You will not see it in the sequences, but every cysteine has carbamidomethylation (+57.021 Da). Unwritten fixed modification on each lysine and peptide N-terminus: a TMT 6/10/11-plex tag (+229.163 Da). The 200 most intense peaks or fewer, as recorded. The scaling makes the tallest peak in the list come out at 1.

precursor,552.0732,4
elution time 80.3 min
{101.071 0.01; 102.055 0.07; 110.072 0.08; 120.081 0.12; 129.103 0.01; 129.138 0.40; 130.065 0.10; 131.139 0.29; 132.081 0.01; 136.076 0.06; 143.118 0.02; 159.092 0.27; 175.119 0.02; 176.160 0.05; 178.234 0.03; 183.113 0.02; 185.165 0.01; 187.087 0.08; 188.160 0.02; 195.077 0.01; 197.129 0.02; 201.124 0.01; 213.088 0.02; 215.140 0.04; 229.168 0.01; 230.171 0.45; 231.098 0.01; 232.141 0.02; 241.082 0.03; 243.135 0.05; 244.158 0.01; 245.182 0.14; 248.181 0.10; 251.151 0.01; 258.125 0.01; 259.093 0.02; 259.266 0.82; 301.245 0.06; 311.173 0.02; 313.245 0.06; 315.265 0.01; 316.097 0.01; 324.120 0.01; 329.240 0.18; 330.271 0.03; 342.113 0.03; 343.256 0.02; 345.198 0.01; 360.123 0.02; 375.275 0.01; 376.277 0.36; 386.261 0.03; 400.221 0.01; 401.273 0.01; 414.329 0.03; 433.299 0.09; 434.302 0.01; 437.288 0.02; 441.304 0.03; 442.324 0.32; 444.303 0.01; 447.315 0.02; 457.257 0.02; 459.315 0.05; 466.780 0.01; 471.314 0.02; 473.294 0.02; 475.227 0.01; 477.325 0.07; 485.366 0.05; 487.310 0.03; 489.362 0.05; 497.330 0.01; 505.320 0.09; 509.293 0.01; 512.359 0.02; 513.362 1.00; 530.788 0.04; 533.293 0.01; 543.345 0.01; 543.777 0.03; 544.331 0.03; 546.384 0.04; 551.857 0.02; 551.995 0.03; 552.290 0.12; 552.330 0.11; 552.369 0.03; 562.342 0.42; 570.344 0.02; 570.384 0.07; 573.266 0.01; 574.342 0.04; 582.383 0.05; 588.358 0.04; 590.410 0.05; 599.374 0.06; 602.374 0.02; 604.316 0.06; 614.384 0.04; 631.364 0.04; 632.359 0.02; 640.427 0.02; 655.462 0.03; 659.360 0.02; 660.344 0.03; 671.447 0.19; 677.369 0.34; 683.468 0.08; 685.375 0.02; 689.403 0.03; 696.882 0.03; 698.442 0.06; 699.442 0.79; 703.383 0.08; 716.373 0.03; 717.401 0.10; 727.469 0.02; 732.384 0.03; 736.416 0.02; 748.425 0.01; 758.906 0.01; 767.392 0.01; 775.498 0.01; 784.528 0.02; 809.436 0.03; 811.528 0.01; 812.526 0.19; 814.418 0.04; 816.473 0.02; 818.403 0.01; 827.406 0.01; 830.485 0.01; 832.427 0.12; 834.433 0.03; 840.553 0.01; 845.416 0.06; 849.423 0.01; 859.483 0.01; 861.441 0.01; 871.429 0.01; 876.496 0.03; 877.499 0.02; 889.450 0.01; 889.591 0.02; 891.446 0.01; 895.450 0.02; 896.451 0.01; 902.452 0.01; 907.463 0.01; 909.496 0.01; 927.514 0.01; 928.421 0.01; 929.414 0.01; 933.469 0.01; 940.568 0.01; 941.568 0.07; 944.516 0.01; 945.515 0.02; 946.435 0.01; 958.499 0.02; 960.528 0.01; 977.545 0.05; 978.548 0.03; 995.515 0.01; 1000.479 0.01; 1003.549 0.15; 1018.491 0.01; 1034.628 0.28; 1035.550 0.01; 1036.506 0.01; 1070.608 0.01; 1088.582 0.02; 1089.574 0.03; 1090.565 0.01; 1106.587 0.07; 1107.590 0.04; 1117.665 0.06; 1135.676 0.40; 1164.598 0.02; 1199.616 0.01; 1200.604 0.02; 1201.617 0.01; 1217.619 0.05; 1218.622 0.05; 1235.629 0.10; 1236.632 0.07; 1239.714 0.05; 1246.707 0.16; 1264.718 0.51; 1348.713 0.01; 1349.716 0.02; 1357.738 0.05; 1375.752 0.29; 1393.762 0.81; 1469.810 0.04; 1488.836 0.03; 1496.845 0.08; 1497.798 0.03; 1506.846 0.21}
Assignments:
376.277 y1 +K
505.320 y2 +E
562.342 y3 +G
677.369 y4 +N[Deamidated]
1034.628 y5 +K
1135.676 y6 +T
1264.718 y7 +E
1393.762 y8 +E
1506.846 y9 +L
329.240 b1 +V
442.324 b2 +I
513.362 b3 +A
699.442 b4 +W
812.526 b5 +L
941.568 b6 +E
1070.608 b7 +E
487.310 y2-H2O
244.158 y2-H2O^2
544.331 y3-H2O
659.360 y4-H2O
660.344 y4-NH3
1117.665 y6-H2O
1246.707 y7-H2O
1375.752 y8-H2O
1488.836 y9-H2O
301.245 a1
414.329 a2
485.366 a3
671.447 a4
784.528 a5
213.088 internal ET-H2O
215.140 internal LE-CO
231.098 internal ET
241.082 internal EE-H2O
243.135 internal LE
258.125 internal AW
259.093 internal EE
441.304 internal TK-H2O
459.315 internal TK
473.294 internal KN[Deamidated]
570.344 internal ETK-H2O
574.342 internal TKN[Deamidated]
588.358 internal ETK
631.364 internal TKN[Deamidated]G
703.383 internal ETKN[Deamidated]
717.401 internal EETK
102.055 imm E
159.092 imm W
230.171 tag ion
129.138 reporter ion
131.139 reporter ion
Candidate sequences:
- VIAWLEETKN[Deamidated]GEK (99%)
Monoisotopic mass: 2204.2661 Da
Precursor error: -1.1 ppm
Bond coverage: 12 of 12
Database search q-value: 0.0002
Protein match: Leucine--tRNA ligase (leuS, P36430)
Organism: Bacillus subtilis
Observed mass: 2204.264 Da
Stretches of unproven order: none

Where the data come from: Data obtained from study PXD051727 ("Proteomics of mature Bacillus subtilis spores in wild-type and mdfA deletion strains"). The specimen is from Bacillus subtilis PY79. The sample: strain: PY79; material: mature spores; extract: high pH reversed-phase peptide fraction; fraction: 4. Proteolytic enzyme: trypsin. Measured on Orbitrap Fusion.